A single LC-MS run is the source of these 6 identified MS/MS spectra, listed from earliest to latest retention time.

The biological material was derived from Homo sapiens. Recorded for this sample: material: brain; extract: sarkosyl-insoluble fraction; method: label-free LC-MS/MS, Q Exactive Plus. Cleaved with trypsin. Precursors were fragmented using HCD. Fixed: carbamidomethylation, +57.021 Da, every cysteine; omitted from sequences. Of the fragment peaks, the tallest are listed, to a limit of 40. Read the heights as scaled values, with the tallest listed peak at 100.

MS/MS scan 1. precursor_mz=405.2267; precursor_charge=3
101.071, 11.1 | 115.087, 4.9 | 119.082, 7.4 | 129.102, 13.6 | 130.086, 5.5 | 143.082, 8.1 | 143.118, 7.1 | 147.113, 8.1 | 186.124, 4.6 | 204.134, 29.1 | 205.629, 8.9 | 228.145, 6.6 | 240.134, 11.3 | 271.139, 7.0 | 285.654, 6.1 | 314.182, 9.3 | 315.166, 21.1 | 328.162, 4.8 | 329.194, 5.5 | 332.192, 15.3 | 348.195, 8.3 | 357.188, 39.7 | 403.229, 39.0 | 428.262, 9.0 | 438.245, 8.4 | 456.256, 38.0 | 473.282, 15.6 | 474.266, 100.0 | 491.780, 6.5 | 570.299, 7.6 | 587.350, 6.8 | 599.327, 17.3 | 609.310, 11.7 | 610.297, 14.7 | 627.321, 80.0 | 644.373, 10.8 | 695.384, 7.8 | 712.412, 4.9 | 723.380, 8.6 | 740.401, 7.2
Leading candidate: RAEVNGLAAQGK
How sure: 99%
Molecular formula: C50H88N18O17; Share of listed intensity explained: 89%; Protein: Fructose-bisphosphate aldolase C (ALDOC, P09972)
Marked peaks: Imm-Q = 101.071, AA-CO internal = 115.087, y1-H2O+ = 129.102, y1-NH3+ = 130.086, AA internal = 143.082, y1+ = 147.113, y2-H2O+ = 186.124, y2+ = 204.134, b2+ = 228.145, VNG internal = 271.139, b5++ = 285.654, y3-H2O+ = 314.182, y3-NH3+ = 315.166, AAQG internal = 328.162, a3+ = 329.194, y3+ = 332.192, b3+ = 357.188, y4+ = 403.229, a4+ = 428.262, b4-H2O+ = 438.245, b4+ = 456.256, y5+ = 474.266, b5+ = 570.299, y6+ = 587.350, a6+ = 599.327, b6-H2O+ = 609.310, b6-NH3+ = 610.297, b6+ = 627.321, y7+ = 644.373, a7+ = 712.412, b7-NH3+ = 723.380, b7+ = 740.401

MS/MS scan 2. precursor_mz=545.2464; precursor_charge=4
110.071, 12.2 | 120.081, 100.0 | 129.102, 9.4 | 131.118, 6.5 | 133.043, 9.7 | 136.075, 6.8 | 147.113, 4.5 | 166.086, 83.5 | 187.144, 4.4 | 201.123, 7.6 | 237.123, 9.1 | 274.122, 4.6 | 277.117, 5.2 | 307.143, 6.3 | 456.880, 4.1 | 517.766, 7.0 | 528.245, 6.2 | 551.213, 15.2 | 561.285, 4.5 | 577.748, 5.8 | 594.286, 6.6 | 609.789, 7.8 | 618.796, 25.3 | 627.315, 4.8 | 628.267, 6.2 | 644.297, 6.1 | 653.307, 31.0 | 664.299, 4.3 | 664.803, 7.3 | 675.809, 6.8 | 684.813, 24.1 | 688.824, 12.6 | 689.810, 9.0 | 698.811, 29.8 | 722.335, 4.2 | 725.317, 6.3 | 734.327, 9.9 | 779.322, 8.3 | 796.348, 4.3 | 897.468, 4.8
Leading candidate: LCPHGRGFMTNGADIDECK
How sure: 90%
Molecular formula: C89H140N28O30S3; Share of listed intensity explained: 34%; Protein: Fibrillin-1 (FBN1, P35555)
Marked peaks: Imm-H = 110.071, Imm-F = 120.081, y1-H2O+ = 129.102, Imm-C(cam) = 133.043, y1+ = 147.113, b2+ = 274.122, y2+ = 307.143, y4+ = 551.213, y5+ = 664.299, b12++ = 664.803, y6+ = 779.322

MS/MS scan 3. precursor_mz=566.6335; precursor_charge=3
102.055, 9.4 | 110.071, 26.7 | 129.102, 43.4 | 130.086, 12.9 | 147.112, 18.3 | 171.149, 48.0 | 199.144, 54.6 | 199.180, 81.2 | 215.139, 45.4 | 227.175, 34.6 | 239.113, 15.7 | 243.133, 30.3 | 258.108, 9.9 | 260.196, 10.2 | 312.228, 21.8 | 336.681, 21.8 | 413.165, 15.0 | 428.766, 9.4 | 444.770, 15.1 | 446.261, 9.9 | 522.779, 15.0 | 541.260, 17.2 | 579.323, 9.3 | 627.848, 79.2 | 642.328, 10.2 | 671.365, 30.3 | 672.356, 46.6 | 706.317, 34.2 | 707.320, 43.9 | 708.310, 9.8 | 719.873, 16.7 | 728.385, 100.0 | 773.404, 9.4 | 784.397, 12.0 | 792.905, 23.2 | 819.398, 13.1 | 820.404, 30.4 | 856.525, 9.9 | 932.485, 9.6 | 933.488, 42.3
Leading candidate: LENSPLGEALRSGQAR
How sure: 90%
Molecular formula: C70H120N24O25; Share of listed intensity explained: 36%; Protein: OCIA domain-containing protein 1 (OCIAD1, Q9NX40)
Marked peaks: Imm-E = 102.055, a2+ = 215.139, b2+ = 243.133, GEA internal = 258.108, y10++ = 522.779, b5+ = 541.260, y11++ = 579.323, y12++ = 627.848, y13++ = 671.365, y14-NH3++ = 719.873, y14++ = 728.385, y15-NH3++ = 784.397, y15++ = 792.905

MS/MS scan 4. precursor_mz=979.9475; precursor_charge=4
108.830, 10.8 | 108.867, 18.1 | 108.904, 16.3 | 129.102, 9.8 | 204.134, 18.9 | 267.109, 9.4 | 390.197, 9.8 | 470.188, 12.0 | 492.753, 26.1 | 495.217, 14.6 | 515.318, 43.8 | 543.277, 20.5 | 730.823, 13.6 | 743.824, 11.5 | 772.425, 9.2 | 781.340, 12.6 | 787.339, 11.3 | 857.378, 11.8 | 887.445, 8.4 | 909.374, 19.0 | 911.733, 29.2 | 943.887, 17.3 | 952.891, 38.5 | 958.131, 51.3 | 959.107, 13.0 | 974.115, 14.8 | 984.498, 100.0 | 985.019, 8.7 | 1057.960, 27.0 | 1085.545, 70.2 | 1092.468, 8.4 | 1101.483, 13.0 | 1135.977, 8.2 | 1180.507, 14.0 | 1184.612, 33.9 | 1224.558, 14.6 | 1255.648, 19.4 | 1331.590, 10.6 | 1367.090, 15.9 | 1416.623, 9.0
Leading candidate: HEEVSQFKEEGDASEDSPLSSASSQAVTPDEQPTLGK
How sure: 99%
Molecular formula: C163H254N44O68; Share of listed intensity explained: 76%; Protein: Ermin (ERMN, Q8TAM6)
Marked peaks: y1-H2O+ = 129.102, y2+ = 204.134, b2+ = 267.109, PDEQ internal = 470.188, y9++ = 492.753, b4+ = 495.217, y5+ = 515.318, y10++ = 543.277, b13++ = 743.824, y7+ = 772.425, b14++ = 787.339, b7+ = 857.378, y8+ = 887.445, b16++ = 909.374, b26+++ = 911.733, b17-H2O++ = 943.887, b17++ = 952.891, y9+ = 984.498, b19++ = 1057.960, y10+ = 1085.545, b20-H2O++ = 1092.468, b20++ = 1101.483, b21-H2O++ = 1135.977, b22++ = 1180.507, y11+ = 1184.612, y12+ = 1255.648, b26++ = 1367.090, b27++ = 1416.623

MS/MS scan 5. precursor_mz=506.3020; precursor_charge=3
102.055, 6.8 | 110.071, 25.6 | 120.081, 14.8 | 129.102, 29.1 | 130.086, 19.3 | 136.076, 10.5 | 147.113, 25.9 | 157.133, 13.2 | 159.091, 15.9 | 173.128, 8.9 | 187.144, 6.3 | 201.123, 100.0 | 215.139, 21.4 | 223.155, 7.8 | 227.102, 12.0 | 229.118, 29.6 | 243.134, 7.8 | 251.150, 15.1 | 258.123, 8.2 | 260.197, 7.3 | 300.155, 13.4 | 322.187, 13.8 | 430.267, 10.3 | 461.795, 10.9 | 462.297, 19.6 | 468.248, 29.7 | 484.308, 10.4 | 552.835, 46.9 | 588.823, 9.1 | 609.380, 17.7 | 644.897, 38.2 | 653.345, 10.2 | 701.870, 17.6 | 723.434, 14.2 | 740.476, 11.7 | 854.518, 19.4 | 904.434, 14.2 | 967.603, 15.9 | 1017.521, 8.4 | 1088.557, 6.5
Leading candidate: DIALHLNPRLNIK
How sure: 99%
Molecular formula: C68H117N21O18; Share of listed intensity explained: 63%; Protein: Galectin-8 (LGALS8, O00214)
Marked peaks: Imm-H = 110.071, y1-H2O+ = 129.102, y1-NH3+ = 130.086, y1+ = 147.113, a2+ = 201.123, LH-CO internal = 223.155, b2+ = 229.118, LH internal = 251.150, y2+ = 260.197, b3+ = 300.155, ALH internal = 322.187, y11+++ = 430.267, y8++ = 484.308, y9++ = 552.835, y10++ = 609.380, y11++ = 644.897, y6+ = 740.476, y7+ = 854.518, y8+ = 967.603

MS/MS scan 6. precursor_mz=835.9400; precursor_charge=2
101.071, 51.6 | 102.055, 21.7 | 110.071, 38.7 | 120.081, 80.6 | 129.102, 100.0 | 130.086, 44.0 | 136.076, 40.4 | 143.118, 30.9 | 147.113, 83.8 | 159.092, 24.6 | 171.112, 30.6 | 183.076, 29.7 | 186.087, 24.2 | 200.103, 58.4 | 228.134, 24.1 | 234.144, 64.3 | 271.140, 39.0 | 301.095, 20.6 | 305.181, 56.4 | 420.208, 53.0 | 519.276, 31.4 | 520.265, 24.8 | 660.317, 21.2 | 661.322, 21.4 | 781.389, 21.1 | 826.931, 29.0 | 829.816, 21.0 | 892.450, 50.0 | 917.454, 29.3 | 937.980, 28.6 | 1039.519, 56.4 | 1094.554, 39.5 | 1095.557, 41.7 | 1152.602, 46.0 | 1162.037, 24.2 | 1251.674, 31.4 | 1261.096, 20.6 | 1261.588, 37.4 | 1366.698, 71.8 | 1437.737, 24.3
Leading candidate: YSGRDSLIFLVDASK
How sure: 99%
Molecular formula: C75H119N19O24; Share of listed intensity explained: 56%; Protein: X-ray repair cross-complementing protein 6 (XRCC6, P12956)
Marked peaks: Imm-F = 120.081, y1-H2O+ = 129.102, y1-NH3+ = 130.086, Imm-Y = 136.076, y1+ = 147.113, y2+ = 234.144, y3+ = 305.181, y4+ = 420.208, y5+ = 519.276, b9++ = 520.265, parent-H2O++ = 826.931, b8+ = 892.450, b9+ = 1039.519, b10+ = 1152.602, b11+ = 1251.674, b12+ = 1366.698, b13+ = 1437.737